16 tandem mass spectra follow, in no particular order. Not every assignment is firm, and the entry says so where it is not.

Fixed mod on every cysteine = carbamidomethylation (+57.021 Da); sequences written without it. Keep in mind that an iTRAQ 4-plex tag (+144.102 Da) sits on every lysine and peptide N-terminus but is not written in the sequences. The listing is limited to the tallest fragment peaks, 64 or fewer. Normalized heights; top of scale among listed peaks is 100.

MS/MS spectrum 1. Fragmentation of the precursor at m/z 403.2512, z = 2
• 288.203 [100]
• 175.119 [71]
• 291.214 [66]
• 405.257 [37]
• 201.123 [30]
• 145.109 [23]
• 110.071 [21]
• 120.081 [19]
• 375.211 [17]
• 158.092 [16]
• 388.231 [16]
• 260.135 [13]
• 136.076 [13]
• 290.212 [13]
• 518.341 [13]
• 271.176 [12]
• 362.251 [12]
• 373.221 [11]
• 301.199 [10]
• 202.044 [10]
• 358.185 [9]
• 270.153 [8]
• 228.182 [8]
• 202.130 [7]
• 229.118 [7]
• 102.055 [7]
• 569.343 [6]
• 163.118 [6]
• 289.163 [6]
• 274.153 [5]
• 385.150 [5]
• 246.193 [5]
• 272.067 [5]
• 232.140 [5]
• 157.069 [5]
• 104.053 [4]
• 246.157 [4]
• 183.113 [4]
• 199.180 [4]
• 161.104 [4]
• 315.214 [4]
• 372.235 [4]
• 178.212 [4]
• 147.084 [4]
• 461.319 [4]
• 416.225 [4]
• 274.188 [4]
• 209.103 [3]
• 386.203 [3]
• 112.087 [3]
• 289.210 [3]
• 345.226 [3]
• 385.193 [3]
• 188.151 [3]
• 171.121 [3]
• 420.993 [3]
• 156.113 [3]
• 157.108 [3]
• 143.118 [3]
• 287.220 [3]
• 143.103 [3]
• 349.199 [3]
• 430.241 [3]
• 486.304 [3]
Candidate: none found

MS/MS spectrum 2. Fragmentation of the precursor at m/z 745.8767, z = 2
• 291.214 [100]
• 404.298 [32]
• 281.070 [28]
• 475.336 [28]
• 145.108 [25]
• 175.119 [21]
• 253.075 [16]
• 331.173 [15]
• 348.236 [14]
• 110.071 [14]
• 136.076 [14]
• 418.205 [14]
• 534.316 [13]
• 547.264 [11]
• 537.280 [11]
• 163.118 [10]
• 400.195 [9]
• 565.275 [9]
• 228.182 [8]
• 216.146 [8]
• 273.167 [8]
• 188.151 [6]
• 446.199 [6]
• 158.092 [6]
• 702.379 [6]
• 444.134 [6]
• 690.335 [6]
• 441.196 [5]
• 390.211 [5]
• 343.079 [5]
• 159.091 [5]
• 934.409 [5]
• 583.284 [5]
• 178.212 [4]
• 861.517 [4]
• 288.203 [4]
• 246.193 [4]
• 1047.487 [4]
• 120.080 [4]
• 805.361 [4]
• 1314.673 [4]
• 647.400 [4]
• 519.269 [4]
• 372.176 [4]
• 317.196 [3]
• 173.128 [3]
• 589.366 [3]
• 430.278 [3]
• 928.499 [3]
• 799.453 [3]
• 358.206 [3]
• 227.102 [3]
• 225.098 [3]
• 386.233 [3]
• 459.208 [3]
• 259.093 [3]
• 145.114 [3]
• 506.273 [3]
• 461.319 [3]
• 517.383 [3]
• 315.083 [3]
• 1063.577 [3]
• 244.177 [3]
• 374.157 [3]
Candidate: no peptide assigned

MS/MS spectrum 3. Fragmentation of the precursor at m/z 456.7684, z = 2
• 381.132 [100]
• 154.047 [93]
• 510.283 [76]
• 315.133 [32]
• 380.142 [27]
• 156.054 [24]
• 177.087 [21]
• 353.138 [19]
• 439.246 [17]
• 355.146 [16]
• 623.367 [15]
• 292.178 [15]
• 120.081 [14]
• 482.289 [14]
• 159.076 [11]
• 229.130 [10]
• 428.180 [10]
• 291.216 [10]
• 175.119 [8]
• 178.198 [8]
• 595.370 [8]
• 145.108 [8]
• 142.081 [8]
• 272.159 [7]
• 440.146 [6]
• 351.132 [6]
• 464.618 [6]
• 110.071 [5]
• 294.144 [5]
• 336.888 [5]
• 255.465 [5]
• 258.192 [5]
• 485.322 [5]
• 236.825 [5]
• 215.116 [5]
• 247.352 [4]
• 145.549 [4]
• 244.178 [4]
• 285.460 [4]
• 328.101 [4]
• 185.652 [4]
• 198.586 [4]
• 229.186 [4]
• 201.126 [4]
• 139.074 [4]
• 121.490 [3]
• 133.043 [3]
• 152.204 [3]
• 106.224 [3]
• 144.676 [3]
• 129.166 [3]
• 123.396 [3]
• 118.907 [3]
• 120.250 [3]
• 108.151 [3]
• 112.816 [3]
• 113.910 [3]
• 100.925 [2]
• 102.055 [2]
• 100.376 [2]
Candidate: no confident match

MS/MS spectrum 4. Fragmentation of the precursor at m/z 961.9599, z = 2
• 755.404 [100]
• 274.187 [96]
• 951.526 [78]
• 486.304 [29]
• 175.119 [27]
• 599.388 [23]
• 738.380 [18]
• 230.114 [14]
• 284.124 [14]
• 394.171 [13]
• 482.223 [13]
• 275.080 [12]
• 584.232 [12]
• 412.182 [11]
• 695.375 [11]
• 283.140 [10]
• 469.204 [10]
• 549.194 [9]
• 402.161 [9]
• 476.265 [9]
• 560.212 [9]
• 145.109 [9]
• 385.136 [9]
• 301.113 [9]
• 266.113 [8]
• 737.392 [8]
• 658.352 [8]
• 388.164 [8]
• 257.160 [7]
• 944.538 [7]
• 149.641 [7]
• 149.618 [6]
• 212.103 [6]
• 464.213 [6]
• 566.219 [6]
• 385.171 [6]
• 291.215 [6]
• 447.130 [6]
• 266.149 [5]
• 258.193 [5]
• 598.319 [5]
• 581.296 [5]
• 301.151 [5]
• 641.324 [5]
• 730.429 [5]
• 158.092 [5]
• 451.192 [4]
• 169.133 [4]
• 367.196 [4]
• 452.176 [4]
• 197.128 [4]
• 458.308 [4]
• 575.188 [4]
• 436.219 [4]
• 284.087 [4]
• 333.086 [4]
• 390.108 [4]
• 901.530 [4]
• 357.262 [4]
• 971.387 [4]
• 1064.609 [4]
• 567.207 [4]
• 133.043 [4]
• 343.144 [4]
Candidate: no peptide assigned

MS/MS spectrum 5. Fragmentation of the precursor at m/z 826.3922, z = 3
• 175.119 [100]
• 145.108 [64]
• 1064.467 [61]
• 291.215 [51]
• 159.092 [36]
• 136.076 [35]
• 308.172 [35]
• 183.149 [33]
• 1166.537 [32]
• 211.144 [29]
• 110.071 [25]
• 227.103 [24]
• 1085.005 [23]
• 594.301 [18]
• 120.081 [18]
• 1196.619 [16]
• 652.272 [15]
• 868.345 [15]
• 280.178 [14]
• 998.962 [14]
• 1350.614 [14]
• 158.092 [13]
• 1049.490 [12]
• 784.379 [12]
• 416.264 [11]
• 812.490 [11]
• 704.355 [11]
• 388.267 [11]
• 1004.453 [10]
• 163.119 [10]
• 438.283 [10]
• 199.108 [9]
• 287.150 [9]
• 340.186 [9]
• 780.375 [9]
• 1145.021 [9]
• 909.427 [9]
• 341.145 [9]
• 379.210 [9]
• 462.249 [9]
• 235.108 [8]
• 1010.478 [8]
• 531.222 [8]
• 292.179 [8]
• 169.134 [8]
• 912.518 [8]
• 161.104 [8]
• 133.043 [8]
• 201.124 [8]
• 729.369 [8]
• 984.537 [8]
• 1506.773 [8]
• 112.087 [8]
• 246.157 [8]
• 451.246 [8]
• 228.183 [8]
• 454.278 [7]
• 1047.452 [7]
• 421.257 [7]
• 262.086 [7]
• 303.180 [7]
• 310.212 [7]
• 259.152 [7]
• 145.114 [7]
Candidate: no reliable match

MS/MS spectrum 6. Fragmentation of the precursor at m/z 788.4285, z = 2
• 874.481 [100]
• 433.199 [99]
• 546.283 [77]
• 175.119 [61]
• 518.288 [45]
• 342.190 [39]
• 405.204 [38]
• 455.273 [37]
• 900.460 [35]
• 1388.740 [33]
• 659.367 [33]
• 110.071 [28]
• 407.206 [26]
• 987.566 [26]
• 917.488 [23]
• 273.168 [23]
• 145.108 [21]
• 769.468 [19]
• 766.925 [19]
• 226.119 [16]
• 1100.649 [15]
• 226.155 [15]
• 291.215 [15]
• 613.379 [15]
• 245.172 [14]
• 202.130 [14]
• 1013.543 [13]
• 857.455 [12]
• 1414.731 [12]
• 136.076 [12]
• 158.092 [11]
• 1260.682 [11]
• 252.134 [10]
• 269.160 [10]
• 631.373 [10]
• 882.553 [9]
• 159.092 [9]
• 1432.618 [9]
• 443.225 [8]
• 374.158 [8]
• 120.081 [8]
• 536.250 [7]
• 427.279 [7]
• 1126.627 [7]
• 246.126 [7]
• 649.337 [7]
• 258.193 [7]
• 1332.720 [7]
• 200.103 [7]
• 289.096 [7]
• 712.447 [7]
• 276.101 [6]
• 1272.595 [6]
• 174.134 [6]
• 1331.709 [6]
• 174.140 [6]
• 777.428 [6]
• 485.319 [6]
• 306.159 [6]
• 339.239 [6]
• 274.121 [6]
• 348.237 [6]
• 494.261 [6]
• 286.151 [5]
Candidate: no confident match

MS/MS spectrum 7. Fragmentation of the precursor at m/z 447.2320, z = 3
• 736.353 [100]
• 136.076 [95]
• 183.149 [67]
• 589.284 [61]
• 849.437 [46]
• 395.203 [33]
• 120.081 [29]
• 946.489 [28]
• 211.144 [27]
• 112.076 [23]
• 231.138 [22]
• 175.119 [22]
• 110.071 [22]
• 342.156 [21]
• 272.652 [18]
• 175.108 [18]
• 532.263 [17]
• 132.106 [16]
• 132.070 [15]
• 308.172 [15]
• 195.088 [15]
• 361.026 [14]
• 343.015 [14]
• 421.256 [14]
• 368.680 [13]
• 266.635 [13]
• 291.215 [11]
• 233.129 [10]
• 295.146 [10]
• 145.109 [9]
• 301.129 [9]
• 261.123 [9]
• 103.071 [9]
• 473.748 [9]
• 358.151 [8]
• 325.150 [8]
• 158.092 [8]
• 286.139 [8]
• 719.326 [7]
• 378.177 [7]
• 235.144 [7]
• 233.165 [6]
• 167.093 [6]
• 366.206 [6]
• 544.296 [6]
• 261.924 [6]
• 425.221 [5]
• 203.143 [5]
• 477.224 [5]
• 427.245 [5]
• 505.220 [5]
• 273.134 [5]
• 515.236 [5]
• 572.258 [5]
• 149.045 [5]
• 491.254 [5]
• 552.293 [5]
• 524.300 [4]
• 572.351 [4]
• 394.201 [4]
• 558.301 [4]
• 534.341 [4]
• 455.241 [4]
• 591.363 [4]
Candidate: unknown

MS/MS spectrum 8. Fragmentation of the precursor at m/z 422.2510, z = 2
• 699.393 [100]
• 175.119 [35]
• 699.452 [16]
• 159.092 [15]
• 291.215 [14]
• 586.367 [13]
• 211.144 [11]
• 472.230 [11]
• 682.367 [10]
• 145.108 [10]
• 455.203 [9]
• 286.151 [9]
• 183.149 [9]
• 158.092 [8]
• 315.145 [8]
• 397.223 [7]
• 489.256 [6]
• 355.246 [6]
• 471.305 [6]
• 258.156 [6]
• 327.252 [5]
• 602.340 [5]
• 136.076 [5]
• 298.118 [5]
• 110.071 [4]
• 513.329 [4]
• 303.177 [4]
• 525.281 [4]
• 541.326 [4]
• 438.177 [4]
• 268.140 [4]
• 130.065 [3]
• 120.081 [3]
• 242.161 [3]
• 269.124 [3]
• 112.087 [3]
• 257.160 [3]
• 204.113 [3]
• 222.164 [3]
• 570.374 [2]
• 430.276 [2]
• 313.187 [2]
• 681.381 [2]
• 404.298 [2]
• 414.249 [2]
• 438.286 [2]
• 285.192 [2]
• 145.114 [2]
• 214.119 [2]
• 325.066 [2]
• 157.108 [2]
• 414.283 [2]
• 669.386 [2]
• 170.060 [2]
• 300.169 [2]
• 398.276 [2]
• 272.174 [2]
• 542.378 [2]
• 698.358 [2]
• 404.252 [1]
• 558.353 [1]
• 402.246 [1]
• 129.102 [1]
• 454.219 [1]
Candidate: no peptide assigned

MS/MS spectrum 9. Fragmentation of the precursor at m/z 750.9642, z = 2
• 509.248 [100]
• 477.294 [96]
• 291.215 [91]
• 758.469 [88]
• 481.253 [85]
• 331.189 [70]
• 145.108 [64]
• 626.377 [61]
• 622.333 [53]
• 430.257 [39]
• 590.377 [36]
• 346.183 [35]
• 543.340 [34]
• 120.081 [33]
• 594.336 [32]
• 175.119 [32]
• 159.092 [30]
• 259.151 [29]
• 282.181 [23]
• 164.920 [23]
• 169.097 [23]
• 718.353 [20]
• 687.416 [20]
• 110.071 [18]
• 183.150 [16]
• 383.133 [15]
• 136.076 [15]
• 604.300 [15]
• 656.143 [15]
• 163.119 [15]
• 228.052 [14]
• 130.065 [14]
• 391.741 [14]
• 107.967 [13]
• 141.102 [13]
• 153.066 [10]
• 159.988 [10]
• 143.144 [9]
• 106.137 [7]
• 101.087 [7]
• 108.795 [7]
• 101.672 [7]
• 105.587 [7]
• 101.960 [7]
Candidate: WVLTVPAIWK
Confidence: more likely than not
Competing matches: WVITVPAIWK (less likely)
Leucine and isoleucine cannot be told apart here.
Fragment ions (best match):
291.22 y1
477.29 y2
590.38 y3
758.47 y5
331.19 b1
430.26 b2
543.34 b3
626.38 b4-H2O
282.18 internal PAI
159.09 immonium W
145.11 tag ion

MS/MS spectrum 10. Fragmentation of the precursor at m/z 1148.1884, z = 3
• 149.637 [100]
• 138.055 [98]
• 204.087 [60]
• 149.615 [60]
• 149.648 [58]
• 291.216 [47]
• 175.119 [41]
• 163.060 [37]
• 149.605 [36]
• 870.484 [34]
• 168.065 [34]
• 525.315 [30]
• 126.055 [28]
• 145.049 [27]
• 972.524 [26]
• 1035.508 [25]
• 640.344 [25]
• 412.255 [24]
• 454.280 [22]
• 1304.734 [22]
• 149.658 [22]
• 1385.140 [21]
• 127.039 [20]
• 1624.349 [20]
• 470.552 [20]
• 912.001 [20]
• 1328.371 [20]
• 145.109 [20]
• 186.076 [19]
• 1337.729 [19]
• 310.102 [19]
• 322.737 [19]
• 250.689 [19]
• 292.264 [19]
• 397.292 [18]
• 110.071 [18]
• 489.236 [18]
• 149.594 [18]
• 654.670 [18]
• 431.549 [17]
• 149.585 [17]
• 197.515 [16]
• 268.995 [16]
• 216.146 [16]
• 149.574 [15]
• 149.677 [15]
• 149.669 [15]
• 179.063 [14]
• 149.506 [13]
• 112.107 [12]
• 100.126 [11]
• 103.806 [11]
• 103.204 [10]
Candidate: unknown

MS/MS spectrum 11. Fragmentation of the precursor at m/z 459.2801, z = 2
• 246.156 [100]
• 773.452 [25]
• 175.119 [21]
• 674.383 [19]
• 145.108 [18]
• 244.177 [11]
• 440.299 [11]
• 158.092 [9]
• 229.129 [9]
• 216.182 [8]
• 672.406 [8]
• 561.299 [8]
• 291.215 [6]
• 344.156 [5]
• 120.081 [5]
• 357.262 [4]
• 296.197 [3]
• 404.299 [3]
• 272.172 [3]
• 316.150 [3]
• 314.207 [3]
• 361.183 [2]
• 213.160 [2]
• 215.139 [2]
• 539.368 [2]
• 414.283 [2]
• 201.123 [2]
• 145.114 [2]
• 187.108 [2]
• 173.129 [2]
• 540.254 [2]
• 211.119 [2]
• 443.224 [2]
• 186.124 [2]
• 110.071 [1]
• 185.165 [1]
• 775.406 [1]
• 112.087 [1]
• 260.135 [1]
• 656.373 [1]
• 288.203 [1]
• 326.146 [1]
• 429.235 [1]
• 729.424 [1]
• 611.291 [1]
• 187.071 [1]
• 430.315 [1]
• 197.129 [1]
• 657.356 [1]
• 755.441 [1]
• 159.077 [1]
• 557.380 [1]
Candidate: VLTVDAR
Confidence: about even
Fragment ions:
175.12 y1
246.16 y2
361.18 y3
561.30 y5
674.38 y6
244.18 b1
357.26 b2
557.38 b4
672.41 b5
158.09 y1-NH3
229.13 y2-NH3
344.16 y3-NH3
443.22 y4-NH3
656.37 y6-H2O
657.36 y6-NH3
440.30 b3-H2O
539.37 b4-H2O
216.18 a1
430.32 a3
159.08 internal DA-CO
173.13 internal TV-CO
187.07 internal DA
197.13 internal LT-H2O
201.12 internal TV
215.14 internal LT
296.20 internal LTV-H2O
314.21 internal LTV
316.15 internal TVD
429.24 internal LTVD
112.09 immonium R-NH3
145.11 tag ion

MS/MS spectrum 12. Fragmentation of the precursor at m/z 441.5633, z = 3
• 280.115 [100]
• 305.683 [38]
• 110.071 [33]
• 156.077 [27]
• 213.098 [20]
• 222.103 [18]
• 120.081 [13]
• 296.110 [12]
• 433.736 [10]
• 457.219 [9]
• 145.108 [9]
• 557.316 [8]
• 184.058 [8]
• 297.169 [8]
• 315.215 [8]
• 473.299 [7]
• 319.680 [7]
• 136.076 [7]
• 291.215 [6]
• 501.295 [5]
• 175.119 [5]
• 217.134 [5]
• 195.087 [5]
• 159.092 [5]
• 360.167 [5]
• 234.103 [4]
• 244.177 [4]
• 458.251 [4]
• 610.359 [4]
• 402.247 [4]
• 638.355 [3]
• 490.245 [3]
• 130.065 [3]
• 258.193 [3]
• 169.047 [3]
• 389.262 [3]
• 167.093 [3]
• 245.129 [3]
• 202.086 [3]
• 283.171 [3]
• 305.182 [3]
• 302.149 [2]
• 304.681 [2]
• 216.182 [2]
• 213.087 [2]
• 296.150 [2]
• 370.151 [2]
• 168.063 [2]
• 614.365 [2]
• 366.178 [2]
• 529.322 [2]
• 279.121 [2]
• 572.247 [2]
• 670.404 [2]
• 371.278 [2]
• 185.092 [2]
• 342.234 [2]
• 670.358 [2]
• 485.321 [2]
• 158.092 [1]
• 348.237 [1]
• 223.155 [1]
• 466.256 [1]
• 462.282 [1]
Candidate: no peptide assigned

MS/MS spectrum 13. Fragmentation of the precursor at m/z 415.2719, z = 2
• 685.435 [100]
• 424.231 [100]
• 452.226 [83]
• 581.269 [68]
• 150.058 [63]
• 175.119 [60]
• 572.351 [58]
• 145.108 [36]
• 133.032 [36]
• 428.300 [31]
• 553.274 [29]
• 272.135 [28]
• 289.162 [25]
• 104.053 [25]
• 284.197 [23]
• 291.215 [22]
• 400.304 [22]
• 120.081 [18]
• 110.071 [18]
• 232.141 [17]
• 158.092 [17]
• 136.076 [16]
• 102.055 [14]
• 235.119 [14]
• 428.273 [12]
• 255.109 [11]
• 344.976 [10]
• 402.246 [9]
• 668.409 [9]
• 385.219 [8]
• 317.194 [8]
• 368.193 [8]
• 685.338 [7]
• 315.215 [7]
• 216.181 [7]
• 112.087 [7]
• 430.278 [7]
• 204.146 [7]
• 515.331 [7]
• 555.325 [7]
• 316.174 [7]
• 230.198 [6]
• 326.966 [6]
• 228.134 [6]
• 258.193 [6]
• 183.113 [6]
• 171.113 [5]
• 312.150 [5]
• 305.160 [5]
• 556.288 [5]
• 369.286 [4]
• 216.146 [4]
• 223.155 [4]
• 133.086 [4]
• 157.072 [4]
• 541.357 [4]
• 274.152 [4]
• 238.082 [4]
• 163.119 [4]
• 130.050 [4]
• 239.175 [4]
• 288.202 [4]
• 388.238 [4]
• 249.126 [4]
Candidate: LLGLGGR
Confidence: about even
Competing matches: LGLLGGR (less likely)
These differ by one swap of neighbours.
Fragment ions (best match):
175.12 y1
232.14 y2
289.16 y3
402.25 y4
572.35 y6
258.19 b1
428.30 b3
158.09 y1-NH3
272.14 y3-NH3
385.22 y4-NH3
555.33 y6-NH3
230.20 a1
400.30 a3
228.13 internal GLG
284.20 internal LGL
112.09 immonium R-NH3
145.11 tag ion

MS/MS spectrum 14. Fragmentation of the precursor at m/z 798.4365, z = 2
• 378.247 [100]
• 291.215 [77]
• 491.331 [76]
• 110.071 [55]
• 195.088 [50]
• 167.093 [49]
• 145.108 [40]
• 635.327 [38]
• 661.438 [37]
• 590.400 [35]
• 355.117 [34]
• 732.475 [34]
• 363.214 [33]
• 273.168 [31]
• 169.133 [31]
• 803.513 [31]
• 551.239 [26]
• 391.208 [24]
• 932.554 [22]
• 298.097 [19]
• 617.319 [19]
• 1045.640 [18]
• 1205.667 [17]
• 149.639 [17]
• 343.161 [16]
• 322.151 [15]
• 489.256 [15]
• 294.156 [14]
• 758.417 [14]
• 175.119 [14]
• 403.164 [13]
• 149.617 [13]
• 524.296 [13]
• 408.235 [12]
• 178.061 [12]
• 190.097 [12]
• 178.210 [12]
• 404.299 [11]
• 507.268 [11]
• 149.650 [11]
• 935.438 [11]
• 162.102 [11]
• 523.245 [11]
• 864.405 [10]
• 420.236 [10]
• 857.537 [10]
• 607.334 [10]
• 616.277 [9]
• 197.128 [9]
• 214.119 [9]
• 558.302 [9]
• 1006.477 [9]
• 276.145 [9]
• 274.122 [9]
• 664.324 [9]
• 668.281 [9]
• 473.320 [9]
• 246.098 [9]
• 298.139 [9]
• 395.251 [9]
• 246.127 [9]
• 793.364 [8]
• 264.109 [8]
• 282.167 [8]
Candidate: unknown

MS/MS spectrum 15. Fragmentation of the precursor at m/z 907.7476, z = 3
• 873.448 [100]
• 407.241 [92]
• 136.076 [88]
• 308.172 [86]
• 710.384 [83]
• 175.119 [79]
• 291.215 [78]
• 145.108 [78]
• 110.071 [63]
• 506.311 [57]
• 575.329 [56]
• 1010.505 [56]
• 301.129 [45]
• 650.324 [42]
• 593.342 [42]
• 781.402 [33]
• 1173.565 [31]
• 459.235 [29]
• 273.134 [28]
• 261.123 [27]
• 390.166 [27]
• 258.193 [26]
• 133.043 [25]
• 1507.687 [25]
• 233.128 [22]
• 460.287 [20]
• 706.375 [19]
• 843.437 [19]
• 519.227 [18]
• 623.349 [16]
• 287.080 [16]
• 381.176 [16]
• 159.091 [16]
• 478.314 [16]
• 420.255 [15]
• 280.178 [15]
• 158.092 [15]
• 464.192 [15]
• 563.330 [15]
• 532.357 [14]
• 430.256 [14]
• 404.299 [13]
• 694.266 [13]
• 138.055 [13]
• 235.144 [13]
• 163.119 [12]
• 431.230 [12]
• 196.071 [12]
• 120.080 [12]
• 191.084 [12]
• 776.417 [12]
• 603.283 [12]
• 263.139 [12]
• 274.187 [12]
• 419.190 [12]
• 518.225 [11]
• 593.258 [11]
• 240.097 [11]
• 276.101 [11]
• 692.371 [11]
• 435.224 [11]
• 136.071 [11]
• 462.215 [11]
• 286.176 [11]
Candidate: unidentified

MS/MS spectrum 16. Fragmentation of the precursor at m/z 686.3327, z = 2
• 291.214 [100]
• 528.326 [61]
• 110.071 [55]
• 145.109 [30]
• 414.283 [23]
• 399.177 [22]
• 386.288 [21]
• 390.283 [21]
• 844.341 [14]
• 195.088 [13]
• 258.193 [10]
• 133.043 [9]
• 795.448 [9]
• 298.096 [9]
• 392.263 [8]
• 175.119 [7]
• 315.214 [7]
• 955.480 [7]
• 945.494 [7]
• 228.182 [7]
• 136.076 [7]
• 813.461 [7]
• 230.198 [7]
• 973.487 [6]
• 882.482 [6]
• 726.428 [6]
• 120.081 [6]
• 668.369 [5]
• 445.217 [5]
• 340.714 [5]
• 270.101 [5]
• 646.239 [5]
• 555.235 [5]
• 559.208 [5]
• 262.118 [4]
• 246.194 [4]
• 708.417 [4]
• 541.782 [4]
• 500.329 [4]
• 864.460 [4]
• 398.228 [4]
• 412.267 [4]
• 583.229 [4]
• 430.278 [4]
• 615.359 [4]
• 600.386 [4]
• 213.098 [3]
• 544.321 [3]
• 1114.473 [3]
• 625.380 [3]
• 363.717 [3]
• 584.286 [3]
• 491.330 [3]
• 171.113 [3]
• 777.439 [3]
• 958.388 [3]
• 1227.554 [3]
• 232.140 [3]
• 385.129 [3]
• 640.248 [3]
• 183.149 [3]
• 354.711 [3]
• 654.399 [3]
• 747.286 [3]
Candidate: no reliable match

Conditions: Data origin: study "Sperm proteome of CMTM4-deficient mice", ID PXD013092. The specimen is from Mus musculus. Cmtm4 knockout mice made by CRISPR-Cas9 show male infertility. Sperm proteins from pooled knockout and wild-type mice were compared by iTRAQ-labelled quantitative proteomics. Conditions of this sample: material: sperm; itraq mix: Cmtm4 knockout and wild type. Proteolysis: trypsin. Spectra from Q Exactive.